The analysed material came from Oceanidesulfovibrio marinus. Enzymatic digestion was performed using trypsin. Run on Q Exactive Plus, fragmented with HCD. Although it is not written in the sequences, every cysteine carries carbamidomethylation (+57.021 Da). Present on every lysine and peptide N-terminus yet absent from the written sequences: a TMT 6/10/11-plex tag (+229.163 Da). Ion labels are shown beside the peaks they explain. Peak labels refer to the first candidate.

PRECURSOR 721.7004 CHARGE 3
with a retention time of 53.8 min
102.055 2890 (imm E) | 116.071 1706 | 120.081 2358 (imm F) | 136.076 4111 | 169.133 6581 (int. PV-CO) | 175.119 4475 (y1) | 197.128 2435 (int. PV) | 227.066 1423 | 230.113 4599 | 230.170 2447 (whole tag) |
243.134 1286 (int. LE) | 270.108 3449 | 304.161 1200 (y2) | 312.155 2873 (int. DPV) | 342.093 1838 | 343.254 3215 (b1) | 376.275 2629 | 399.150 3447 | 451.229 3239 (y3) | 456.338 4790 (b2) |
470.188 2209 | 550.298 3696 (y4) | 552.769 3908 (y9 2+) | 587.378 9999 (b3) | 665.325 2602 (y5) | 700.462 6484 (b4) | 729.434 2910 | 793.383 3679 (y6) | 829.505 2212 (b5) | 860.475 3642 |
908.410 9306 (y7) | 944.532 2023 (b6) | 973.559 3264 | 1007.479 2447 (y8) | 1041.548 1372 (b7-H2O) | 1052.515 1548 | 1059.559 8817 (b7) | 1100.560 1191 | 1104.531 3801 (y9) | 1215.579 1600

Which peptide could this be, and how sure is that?
ILMLEDDPVDQDVFER
Assignment confidence: 0.99